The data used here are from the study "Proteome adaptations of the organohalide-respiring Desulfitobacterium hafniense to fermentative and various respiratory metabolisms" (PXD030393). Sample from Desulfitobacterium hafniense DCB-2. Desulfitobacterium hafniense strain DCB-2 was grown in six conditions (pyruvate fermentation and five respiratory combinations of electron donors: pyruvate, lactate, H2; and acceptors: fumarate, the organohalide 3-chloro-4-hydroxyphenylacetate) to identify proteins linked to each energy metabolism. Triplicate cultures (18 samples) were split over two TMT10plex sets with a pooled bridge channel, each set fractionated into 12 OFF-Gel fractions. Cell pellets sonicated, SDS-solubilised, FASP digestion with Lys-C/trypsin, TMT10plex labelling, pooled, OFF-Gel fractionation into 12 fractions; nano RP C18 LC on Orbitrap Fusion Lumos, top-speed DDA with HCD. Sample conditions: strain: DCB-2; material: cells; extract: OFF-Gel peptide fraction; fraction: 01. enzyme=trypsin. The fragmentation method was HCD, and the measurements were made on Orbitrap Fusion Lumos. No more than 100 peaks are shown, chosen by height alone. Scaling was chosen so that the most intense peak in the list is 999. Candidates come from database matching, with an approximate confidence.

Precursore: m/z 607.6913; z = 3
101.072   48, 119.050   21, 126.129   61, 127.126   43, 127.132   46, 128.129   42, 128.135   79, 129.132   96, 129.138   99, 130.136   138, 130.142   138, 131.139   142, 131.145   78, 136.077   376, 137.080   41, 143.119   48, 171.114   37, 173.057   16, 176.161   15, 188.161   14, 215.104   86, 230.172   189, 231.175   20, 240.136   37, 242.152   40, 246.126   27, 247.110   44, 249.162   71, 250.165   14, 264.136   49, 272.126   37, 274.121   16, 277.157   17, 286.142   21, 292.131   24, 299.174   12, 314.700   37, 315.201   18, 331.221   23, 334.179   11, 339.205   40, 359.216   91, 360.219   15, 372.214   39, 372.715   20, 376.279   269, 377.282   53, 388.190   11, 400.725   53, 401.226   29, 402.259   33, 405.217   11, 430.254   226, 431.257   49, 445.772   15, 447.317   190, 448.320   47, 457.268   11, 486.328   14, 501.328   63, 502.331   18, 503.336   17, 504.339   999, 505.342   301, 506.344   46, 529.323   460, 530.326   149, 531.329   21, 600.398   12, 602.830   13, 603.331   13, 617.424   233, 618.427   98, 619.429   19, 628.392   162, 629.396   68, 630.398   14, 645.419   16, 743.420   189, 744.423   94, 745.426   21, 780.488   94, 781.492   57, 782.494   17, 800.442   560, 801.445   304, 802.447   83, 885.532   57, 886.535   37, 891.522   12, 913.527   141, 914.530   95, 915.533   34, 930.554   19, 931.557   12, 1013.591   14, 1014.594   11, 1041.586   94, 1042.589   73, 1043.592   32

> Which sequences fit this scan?
1) [+229.1629]-EAVVDGLQYLGAK[+229.1629] - 99%

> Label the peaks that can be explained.
imm Q 101.07; tag reporter 126.13; tag reporter 127.13; tag reporter 127.13; tag reporter 128.13; tag reporter 128.14; tag reporter 129.13; tag reporter 129.14; tag reporter 130.14; tag reporter 130.14; tag reporter 131.14; tag reporter 131.15; imm Y 136.08; imm Y 13C 137.08; int. AV-CO 143.12; int. AV 171.11; int. DG 173.06; int. VD 215.10; tag ion 230.17; tag ion 13C 231.18; int. LQ 242.15; int. YL-CO 249.16; int. YL-CO 13C 250.17; int. QY-CO 264.14; int. VDG 272.13; int. YL 277.16; int. DGL 286.14; int. QY 292.13; int. GLQ 299.17; a1 331.22; int. YLG 334.18; b1 359.22; b1 13C 360.22; y1 376.28; y1 13C 377.28; a2 402.26; int. LQY 405.22; b2 430.25; b2 13C 431.26; y2 447.32; y2 13C 448.32; y3-H2O 486.33; a3 501.33; a3 13C 502.33; y3 504.34; y3 13C 505.34; y3 13C2 506.34; b3 529.32; b3 13C 530.33; b3 13C2 531.33; y4-NH3 600.40; y4 617.42; y4 13C 618.43; y4 13C2 619.43; b4 628.39; b4 13C 629.40; b4 13C2 630.40; b5 743.42; b5 13C 744.42; b5 13C2 745.43; y5 780.49; y5 13C 781.49; y5 13C2 782.49; b6 800.44; b6 13C 801.45; b6 13C2 802.45; a7 885.53; a7 13C 886.54; y6-NH3 891.52; b7 913.53; b7 13C 914.53; b7 13C2 915.53; a8 1013.59; a8 13C 1014.59; b8 1041.59; b8 13C 1042.59; b8 13C2 1043.59

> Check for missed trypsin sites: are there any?
Missed cleavages: none.

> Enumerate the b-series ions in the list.
b1, b2, b3, b4, b5, b6, b7 and b8.

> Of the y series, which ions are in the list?
y1, y2, y3, y4 and y5.